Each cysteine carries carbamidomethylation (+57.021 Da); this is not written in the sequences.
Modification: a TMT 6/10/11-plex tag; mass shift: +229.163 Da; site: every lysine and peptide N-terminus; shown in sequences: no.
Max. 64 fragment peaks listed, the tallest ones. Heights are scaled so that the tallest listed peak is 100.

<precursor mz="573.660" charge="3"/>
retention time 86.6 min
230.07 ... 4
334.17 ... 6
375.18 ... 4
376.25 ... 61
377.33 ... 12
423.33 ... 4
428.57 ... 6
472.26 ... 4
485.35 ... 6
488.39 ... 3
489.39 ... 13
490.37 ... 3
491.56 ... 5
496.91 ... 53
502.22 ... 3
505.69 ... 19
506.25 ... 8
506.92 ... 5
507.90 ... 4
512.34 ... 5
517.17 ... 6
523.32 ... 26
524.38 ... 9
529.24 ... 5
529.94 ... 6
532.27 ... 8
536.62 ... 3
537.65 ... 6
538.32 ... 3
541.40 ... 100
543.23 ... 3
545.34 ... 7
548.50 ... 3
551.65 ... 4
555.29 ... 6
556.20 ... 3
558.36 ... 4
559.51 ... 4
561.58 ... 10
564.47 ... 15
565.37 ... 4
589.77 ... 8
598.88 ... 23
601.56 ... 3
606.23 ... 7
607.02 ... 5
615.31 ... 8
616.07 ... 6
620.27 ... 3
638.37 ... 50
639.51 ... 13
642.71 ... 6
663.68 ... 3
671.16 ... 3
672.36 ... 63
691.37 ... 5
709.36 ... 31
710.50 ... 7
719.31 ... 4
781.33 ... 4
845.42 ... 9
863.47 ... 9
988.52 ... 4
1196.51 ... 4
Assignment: IAASFGSFADFK 99%
Calculated mass: 1717.9445 Da | Bond coverage: 7 of 11 | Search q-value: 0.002 | Source protein: Superoxide dismutase [Fe] (sodB, P0AGD5) | Residues: 97-108 | Species: Escherichia coli | Observed mass: 1717.958 Da | Peptide ends: one end was not made by the enzyme
Peak identities:
- 376.25: y1+
- 377.33: y1+ isotope
- 472.26: y6++
- 485.35: b3+
- 496.91: b8-H2O++
- 505.69: b8++
- 523.32: y2+
- 524.38: y2+ isotope
- 541.40: b9++
- 598.88: b10++
- 638.37: y3+
- 639.51: y3+ isotope
- 672.36: b11++
- 709.36: y4+
- 710.50: y4+ isotope
- 845.42: b7-H2O+
- 863.47: b7+
- 1196.51: b10+

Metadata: The sample comes from Escherichia coli. Recorded for this sample: strain: DH5-alpha; material: cell lysate digest; medium: LB broth. Digested with trypsin. How were the spectra acquired? On Orbitrap Fusion, using CID. Low-resolution MS/MS; allow 0.5 m/z on fragment masses.